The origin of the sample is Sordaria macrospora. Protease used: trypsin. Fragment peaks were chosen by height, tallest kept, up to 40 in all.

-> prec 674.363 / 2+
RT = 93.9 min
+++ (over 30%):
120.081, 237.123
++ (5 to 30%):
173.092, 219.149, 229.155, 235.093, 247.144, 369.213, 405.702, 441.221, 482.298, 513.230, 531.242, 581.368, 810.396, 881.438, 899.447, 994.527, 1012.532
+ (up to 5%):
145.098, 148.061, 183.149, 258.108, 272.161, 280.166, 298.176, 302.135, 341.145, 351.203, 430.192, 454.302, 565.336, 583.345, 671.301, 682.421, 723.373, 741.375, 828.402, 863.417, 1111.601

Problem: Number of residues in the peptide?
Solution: 13 residues long.

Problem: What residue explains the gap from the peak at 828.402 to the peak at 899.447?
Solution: The residue mass of alanine (A) is 71.037, which matches the gap of 71.045.

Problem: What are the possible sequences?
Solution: TAEQTPLSALVFA, 99%

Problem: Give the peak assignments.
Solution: y_2 = 237.12 | b_2 = 173.09 | b_3 = 302.14 | b_4 = 430.19 | b_5 = 531.24 | b_7 = 741.38 | b_8 = 828.40 | b_9 = 899.45 | b_10 = 1012.53 | b_11 = 1111.60 | b_5-H2O = 513.23 | b_7-H2O = 723.37 | b_8-H2O = 810.40 | b_9-H2O = 881.44 | b_10-H2O = 994.53 | a_2 = 145.10 | internal VF-CO = 219.15 | internal VF = 247.14 | internal EQ = 258.11 | internal LSA = 272.16 | internal PLS-H2O = 280.17 | internal PLS = 298.18 | internal PLSA = 369.21 | internal PLSAL = 482.30 | internal PLSALV = 581.37 | immonium F = 120.08

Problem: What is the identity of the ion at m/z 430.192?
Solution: Identity of m/z 430.192: b_4 - the first 4 residues (TAEQ), charge 1+.

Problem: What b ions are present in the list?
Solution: b2, b3, b4, b5, b7, b8, b9, b10 and b11.